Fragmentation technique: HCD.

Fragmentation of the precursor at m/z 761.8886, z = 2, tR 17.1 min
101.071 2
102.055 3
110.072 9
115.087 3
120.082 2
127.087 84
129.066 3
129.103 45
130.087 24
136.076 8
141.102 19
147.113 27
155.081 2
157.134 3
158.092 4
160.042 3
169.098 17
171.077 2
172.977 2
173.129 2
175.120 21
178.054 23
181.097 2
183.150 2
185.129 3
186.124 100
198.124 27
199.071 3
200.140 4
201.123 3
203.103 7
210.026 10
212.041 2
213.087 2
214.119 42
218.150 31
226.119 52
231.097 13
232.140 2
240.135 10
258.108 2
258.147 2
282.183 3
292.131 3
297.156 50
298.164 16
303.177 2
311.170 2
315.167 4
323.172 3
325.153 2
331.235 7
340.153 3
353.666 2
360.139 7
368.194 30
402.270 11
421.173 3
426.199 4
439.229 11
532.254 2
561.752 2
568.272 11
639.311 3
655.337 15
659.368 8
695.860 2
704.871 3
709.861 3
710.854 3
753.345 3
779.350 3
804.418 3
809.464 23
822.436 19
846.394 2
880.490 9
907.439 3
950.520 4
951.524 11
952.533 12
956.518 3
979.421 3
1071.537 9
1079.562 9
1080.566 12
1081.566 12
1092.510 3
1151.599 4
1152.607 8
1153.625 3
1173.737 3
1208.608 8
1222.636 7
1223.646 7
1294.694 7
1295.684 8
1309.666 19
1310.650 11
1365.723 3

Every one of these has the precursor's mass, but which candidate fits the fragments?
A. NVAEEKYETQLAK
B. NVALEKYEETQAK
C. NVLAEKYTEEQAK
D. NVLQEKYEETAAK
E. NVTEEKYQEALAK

(E)
Match counts for b and y ions: 7 for A, 6 for B, 6 for C, 6 for D and 14 for E.

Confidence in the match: 0.99
Fragment ions: 101.071 Imm-Q, 102.055 Imm-E, 129.103 y1-H2O, 130.087 y1-NH3, 136.076 Imm-Y, 147.113 y1, 186.124 a2, 200.140 y2-H2O, 201.123 y2-NH3, 214.119 b2, 218.150 y2, 297.156 b3-H2O, 315.167 b3, 331.235 y3, 360.139 internal TEE, 402.270 y4, 421.173 internal YQE, 426.199 b4-H2O, 655.337 y11 2+, 659.368 y6, 695.860 y12-H2O 2+, 704.871 y12 2+, 804.418 y7-H2O, 822.436 y7, 846.394 b7-H2O, 950.520 y8, 1079.562 y9, 1080.566 y9 isotope, 1081.566 y9 2nd isotope, 1208.608 y10, 1309.666 y11